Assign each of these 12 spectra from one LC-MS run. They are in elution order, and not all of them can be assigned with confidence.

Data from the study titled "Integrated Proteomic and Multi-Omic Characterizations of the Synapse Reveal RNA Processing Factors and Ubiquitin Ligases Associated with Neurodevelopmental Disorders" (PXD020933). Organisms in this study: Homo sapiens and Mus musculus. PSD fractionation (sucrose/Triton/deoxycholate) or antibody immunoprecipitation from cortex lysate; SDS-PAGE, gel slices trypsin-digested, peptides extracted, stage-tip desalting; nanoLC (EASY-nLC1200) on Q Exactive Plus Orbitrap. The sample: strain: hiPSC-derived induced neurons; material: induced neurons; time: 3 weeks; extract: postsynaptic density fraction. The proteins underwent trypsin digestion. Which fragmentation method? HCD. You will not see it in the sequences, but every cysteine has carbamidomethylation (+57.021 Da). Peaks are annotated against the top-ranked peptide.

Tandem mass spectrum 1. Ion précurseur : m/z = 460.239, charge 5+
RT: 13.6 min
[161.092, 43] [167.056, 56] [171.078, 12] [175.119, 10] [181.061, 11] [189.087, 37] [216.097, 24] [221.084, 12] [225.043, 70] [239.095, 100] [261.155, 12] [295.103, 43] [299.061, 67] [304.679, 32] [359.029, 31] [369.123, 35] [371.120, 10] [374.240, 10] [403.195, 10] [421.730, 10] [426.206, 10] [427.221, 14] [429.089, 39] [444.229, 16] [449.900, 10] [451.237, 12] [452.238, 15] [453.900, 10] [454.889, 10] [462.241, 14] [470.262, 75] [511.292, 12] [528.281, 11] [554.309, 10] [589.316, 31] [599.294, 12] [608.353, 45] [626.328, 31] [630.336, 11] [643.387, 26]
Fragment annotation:
261.155: y2 +NK
374.240: y3 +L
511.292: y4 +H
608.353: y5 +P
304.679: y5++
421.730: y7++ +PH
470.262: y8++ +P
554.309: y10++ +PA
589.316: y16+++
189.087: b2 +ST
171.078: b2-H2O
161.092: a2
Best match: STSQQGEESKKPAPPHPHLNK
Probability: 90%
Mods: none
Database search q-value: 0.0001
Neutral mass: 2296.159 Da
Order taken from the database: S1-T2, S3-Q5, G6-K11, P12-A13, P15-H16, N20-K21

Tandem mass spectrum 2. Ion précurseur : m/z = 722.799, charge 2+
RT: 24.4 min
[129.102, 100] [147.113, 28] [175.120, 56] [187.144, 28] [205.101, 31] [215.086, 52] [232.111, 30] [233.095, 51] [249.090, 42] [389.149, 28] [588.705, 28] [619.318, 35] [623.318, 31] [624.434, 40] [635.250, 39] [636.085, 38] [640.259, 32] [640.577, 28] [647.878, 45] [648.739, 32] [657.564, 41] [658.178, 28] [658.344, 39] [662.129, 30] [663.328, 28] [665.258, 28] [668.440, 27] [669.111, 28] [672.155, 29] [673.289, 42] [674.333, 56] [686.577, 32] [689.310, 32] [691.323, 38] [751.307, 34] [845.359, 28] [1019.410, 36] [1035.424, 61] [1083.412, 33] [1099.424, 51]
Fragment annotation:
175.120: y1 +R
751.307: y6
1099.424: y9 +SNM(ox)
233.095: b2 +MT
215.086: b2-H2O
205.101: a2
Best match: MTISNM(ox)EADM(ox)NR
Probability: 90%
Mods: oxidation on M6 and oxidation on M10
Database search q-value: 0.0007
Neutral mass: 1443.583 Da
Order taken from the database: M1-T2, S4-M6, E7-N11

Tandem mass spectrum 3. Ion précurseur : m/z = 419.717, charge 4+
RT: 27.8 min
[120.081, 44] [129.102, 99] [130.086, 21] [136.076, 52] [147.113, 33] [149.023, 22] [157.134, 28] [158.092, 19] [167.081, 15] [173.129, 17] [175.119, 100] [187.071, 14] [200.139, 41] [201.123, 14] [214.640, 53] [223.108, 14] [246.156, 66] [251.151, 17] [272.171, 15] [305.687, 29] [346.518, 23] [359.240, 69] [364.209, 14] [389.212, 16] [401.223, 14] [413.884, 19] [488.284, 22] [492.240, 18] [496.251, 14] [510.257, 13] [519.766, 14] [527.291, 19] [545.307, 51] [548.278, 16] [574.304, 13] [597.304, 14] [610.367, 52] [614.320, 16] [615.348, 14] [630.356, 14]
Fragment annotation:
175.119: y1 +R
246.156: y2 +A
359.240: y3 +L
488.284: y4 +E
545.307: y5 +G
614.320: b5
158.092: y1-NH3
527.291: y5-H2O
496.251: b4-NH3
597.304: b5-NH3
492.240: b8-NH3++
Best match: QLRDTKEEMGELAR
Probability: 90%
Mods: none
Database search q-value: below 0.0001
Neutral mass: 1674.839 Da
Order taken from the database: Q1-T5, K6-M9

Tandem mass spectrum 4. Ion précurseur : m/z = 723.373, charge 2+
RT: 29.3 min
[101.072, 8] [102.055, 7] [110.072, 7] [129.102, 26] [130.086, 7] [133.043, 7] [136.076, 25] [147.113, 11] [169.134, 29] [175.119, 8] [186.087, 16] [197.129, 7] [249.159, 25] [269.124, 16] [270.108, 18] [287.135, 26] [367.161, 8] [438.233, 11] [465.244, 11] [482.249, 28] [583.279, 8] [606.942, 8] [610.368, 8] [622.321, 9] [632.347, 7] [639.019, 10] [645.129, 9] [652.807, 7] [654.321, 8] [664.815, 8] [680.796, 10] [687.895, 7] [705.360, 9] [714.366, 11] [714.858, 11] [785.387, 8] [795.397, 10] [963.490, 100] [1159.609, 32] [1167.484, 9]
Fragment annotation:
147.113: y1 +K
963.490: y10
482.249: y10++
1159.609: y12 +PV
186.087: b2 +QG
287.135: b3 +T
795.397: b9
129.102: y1-H2O
130.086: y1-NH3
622.321: y13-NH3++
269.124: b3-H2O
270.108: b3-NH3
367.161: b4-NH3
465.244: b5-H2O
101.072: a1
714.366: precursor-H2O++
714.858: precursor-NH3++
169.134: internal PV-CO
197.129: internal PV
136.076: immonium Y
Best match: QGTPVPASGQAAAYK
Probability: 90%
Mods: none
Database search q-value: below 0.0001
Neutral mass: 1444.731 Da
Order taken from the database: Q1-G2, P4-V5, P6-G9, Q10-Y14

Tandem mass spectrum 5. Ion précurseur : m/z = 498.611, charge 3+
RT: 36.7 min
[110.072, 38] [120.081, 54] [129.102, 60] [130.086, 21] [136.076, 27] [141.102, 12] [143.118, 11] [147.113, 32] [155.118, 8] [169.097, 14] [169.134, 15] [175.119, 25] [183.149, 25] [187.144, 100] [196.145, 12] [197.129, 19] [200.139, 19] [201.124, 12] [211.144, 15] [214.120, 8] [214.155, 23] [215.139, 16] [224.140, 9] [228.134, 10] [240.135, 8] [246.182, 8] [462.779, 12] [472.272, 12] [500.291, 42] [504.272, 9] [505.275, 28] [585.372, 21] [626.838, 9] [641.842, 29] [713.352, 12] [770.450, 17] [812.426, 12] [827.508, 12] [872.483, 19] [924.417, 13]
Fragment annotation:
147.113: y1 +K
713.352: y6
812.426: y7 +V
626.838: y11++
129.102: y1-H2O
130.086: y1-NH3
224.140: b2-H2O
214.155: a2
110.072: immonium H
Best match: QLPIMVVGEHKDK
Probability: 45%
Lower-ranked matches: QLPLMVVGEHKDK (confidence 45%)
Mass alone cannot separate the I and L versions.
Neutral mass: 1492.811 Da

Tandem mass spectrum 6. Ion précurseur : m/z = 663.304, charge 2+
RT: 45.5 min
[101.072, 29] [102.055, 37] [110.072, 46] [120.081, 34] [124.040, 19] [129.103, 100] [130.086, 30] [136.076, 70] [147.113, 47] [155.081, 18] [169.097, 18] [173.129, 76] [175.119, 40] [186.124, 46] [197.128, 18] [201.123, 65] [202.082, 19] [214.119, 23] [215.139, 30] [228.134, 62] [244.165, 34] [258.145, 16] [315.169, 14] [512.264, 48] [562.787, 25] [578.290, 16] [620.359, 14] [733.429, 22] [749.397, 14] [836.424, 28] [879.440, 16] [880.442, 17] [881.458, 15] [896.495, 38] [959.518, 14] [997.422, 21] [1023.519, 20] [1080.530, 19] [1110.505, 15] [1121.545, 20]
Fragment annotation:
175.119: y1 +R
620.359: y5
749.397: y6 +E
836.424: y7 +S
1080.530: y9 +PM(ox)
101.072: immonium Q
102.055: immonium E
120.081: immonium F
Best match: GMGPM(ox)SEAVQFR
Probability: 50%
Lower-ranked matches: GM(ox)GPMSEAVQFR (confidence 40%)
The site of the modification is ambiguous.
Neutral mass: 1324.593 Da

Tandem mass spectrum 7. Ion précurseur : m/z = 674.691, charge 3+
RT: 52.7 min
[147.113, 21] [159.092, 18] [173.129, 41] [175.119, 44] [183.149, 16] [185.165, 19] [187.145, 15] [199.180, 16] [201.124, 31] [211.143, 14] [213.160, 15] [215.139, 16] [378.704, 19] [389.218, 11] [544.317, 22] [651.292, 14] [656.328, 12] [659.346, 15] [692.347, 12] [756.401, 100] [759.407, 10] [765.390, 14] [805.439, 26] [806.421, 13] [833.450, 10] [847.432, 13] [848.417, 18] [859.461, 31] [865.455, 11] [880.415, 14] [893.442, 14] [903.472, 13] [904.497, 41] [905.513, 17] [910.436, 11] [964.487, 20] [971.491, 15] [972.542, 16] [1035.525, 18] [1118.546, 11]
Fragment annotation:
175.119: y1 +R
544.317: y5
659.346: y6 +D
756.401: y7 +P
378.704: y7++
971.491: y9 +SQ
1118.546: y10 +F
692.347: b7
805.439: b8 +I
904.497: b9 +V
Best match: ANAALHNIVFSQPDQGLAR
Probability: 90%
Mods: none
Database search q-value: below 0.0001
Neutral mass: 2021.051 Da
Order taken from the database: A1-N7, S11-Q12, Q15-A18

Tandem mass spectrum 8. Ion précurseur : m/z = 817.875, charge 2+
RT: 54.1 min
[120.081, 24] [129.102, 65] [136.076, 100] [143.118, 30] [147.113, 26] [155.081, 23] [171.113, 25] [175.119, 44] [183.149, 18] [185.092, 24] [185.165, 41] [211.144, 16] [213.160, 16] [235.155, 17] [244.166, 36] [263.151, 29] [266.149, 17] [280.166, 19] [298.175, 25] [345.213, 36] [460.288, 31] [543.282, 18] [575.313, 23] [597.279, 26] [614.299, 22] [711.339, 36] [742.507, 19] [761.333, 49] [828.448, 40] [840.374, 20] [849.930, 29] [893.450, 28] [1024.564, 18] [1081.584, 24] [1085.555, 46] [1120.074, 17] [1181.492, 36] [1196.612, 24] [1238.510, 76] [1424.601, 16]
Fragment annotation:
175.119: y1 +R
597.279: y4 +YVC
840.374: y7 +AGD
1181.492: y10 +PED
1238.510: y11 +G
1424.601: y13 +SV
761.333: y14++ +P
211.144: b2 +LP
298.175: b3 +S
280.166: b3-H2O
183.149: a2
136.076: immonium Y
Best match: LPSVGPEDAGDYVCR
Probability: 99%
Mods: only the fixed ones
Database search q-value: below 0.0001
Neutral mass: 1633.735 Da
Order taken from the database: P6-D8, A9-D11, Y12-C14

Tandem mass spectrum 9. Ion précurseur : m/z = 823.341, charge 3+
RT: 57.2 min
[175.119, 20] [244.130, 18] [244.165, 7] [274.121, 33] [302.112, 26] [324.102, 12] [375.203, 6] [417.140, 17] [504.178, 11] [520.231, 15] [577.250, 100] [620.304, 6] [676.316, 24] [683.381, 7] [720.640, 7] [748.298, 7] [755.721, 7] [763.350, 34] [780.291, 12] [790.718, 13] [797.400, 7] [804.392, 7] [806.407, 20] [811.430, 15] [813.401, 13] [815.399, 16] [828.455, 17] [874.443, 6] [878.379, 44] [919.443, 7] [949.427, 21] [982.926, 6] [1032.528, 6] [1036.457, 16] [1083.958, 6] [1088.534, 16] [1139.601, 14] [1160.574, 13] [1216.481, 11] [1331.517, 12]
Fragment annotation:
175.119: y1 +R
520.231: y4 +NAC
577.250: y5 +G
676.316: y6 +V
763.350: y7 +S
878.379: y8 +D
949.427: y9 +A
1036.457: y10 +S
982.926: y18++
1083.958: y20++ +DS
302.112: b2 +DW
417.140: b3 +D
504.178: b4 +S
1216.481: b10
1331.517: b11 +D
274.121: a2
244.130: internal SVG
Best match: DWDSPYSHDLDTSADSVGNACR
Probability: 99%
Mods: only the fixed ones
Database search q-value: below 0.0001
Neutral mass: 2467.001 Da
Order taken from the database: D1-W2, P5-L10, N19-C21

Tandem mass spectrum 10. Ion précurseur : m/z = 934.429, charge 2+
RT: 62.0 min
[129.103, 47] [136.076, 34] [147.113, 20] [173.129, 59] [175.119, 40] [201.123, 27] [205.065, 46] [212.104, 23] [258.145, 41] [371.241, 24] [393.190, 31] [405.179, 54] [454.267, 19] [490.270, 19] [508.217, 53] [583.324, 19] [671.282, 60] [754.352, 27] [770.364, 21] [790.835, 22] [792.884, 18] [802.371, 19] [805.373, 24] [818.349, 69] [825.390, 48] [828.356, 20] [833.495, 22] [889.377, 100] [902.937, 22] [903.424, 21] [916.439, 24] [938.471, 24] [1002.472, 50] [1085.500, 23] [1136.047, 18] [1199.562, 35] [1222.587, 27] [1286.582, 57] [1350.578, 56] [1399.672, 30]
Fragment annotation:
175.119: y1 +R
393.190: y3 +M(ox)A
508.217: y4 +D
671.282: y5 +Y
818.349: y6 +F
1350.578: y11
201.123: b2 +TV
258.145: b3 +G
405.179: b4 +M(ox)
754.352: y6-CH4SO
1085.500: y9-CH4SO
1286.582: y11-CH4SO
1399.672: y12-CH4SO
454.267: b5-CH4SO
173.129: a2
136.076: immonium Y
Best match: TVGM(ox)LSNMISFYDM(ox)AR
Probability: 90%
Lower-ranked matches: TVGM(ox)LSNM(ox)ISFYDMAR (confidence 10%)
The site of the modification is ambiguous.
Mods: oxidation on M4 and oxidation on M14
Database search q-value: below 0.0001
Neutral mass: 1866.843 Da
Order taken from the database: T1-V2, S6-S10, M14-A15

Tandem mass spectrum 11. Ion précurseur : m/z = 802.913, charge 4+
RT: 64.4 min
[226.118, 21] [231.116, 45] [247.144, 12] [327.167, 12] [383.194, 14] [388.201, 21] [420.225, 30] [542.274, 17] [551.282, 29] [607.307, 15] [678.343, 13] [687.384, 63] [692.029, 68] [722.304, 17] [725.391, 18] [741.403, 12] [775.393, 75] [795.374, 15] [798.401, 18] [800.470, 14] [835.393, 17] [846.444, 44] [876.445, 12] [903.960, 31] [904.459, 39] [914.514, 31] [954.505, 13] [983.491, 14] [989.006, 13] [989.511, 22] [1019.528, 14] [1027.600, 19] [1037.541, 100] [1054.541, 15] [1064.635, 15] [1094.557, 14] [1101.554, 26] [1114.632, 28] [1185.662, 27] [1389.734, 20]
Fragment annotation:
607.307: y7
678.343: y8 +A
775.393: y9 +P
388.201: y9++
876.445: y10 +T
1101.554: y13 +PGA
551.282: y13++
247.144: b2 +FV
1054.541: b19++
542.274: y13-H2O++
1094.557: b20-NH3++
798.401: precursor-H2O++++
226.118: internal APG
327.167: internal PGAT
Best match: FVFFDKELVKEPLSNDGAAPGATPASGSAASK
Probability: 60%
Neutral mass: 3207.623 Da

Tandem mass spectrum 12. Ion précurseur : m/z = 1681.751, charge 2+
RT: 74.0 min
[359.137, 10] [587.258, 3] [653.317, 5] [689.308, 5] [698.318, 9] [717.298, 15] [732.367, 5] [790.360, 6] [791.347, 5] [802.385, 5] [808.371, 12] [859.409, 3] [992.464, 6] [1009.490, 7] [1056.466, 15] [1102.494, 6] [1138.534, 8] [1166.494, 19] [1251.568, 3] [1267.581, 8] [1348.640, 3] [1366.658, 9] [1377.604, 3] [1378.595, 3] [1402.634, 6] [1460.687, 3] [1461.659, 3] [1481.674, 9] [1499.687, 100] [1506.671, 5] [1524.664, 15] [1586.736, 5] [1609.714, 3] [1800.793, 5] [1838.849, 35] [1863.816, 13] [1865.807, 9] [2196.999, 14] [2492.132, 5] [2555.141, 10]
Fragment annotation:
802.385: y7
859.409: y8 +G
1402.634: y15
1499.687: y16 +P
1838.849: y21
2196.999: y25
2555.141: y29
808.371: b8
1166.494: b12
1377.604: b15 +PGG
1524.664: b16 +F
1863.816: b21
1481.674: y16-H2O
790.360: b8-H2O
791.347: b8-NH3
1102.494: b12-CH4SO
1506.671: b16-H2O
359.137: internal PGGM(ox)
Best match: LYQSAGGMPGGM(ox)PGGFPGGGAPPSGGASSGPTIEEVD
Probability: 60%
Neutral mass: 3361.487 Da